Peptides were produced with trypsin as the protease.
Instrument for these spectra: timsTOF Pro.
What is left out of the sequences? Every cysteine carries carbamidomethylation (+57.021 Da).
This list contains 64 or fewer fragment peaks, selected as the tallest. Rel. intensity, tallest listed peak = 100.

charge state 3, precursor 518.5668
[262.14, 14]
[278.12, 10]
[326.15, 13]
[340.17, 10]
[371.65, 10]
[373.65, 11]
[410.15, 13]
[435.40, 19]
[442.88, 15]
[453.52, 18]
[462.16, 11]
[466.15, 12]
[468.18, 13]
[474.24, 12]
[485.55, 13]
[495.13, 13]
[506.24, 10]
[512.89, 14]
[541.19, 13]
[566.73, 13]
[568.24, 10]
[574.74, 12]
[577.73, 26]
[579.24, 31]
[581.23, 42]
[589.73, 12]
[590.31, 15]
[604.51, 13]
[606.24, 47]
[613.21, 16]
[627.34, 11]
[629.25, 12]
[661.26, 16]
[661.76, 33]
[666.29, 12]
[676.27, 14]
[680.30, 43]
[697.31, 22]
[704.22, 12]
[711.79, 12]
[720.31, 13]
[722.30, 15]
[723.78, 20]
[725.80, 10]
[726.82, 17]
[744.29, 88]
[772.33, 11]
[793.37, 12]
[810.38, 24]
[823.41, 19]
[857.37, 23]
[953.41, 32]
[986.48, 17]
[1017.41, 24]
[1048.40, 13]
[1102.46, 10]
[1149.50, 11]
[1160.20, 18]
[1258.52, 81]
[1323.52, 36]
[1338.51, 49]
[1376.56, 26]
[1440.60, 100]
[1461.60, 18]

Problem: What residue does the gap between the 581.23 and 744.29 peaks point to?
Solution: The match is tyrosine (Y): gap 163.06, residue mass 163.06.

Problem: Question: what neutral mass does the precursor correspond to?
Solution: 1552.679 Da, obtained as 3 × (m/z − 1.00728).

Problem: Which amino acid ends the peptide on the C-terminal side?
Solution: R = arginine.

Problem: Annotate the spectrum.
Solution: 512.89 precursor-NH3^3+ | 577.73 y9^2+ | 581.23 y5 | 606.24 y10^2+ | 661.26 y11-H2O^2+ | 661.76 y11-NH3^2+ | 680.30 y6-CH4SO | 697.31 b6 | 711.79 y12-H2O^2+ | 744.29 y6 | 793.37 b7-NH3 | 810.38 b7 | 857.37 y7 | 953.41 y8-CH4SO | 1017.41 y8 | 1440.60 y12

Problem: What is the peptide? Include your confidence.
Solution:
1. LTQGHCLYSDM(ox)GR, 99%

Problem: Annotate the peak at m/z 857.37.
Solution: What appears at m/z 857.37 is y7, namely the last 7 residues (LYSDMGR), charge 1+.

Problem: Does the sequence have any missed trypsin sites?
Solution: There are none.